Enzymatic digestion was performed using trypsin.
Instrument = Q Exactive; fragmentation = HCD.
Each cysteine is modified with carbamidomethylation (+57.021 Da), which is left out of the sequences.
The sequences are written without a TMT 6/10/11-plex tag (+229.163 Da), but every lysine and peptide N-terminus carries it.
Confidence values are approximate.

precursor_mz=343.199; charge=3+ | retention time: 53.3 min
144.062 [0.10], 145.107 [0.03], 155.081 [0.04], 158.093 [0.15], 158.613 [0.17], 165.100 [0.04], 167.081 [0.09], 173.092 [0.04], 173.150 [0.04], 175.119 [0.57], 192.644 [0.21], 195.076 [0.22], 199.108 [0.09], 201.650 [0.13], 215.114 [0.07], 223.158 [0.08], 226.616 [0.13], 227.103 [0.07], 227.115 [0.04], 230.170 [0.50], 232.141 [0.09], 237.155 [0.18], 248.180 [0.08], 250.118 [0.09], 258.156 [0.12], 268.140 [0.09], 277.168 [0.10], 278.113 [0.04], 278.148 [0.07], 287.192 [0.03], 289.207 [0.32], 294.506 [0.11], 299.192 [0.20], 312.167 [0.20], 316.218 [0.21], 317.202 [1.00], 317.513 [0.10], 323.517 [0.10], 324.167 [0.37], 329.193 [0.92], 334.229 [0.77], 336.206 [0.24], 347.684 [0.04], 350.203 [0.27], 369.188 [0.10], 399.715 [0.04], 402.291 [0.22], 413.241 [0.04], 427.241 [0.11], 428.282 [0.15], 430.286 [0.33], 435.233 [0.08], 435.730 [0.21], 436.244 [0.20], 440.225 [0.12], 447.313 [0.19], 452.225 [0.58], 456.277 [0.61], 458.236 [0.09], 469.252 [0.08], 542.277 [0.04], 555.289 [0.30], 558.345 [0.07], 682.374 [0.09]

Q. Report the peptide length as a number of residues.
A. Number of residues: 7.

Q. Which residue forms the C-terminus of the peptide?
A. R = arginine.

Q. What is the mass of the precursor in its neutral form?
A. The m/z less the proton mass (1.00728), all multiplied by 3, is 1026.575 Da.

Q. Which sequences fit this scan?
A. SRPEPGR [confident]

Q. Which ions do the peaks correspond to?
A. b1 at 317.202, y3 at 329.193, b2-NH3 at 456.277, y1 at 175.119, intact tag at 230.170, a1 at 289.207, y5 at 555.289, b4²⁺ at 350.203, y3-NH3 at 312.167, b2²⁺ at 237.155, y1-NH3 at 158.093, y4-H2O at 440.225, b6²⁺ at 427.241, b3-NH3²⁺ at 277.168, y2 at 232.141, int. PE-CO at 199.108, y4 at 458.236, b4-NH3 at 682.374, y5²⁺ at 278.148, int. PE at 227.103, y2-NH3 at 215.114, int. PG at 155.081, y3²⁺ at 165.100, y6-NH3²⁺ at 347.684

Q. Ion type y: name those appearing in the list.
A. y1, y2, y3, y4 and y5.

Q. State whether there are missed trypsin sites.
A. None were missed.